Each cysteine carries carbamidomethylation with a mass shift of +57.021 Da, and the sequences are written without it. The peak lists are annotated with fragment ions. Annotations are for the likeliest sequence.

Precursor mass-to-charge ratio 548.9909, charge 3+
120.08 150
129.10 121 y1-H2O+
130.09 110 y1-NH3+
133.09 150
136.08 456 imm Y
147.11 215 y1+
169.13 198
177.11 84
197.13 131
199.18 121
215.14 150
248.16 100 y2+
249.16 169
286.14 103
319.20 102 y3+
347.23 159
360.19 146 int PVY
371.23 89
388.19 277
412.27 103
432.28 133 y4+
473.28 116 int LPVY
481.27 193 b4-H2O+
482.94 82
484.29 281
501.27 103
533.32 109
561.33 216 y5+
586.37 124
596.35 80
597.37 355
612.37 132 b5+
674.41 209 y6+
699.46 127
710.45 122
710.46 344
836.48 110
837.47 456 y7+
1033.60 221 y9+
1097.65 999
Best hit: EKQLLPVYIQ(deam)IATK [0.99]
Chemical formula: C77H129N17O22
Monoisotopic mass: 1643.9498 Da
Precursor error: +0.6 ppm
Intensity explained: 38%
Observed mass: 1643.951 Da
Stretches of unproven order: E1-L5, P6-V7

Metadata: The sample is from Arabidopsis thaliana. Sample conditions: strain: Col-0; material: root; treatment: biotin 150 µM, 1 h; extract: streptavidin pull-down of biotinylated proteins. The digest was prepared with trypsin. The experiment used Q Exactive HF as its mass spectrometer. Multiply charged fragments may be listed at their singly charged m/z, since the data were charge-deconvoluted.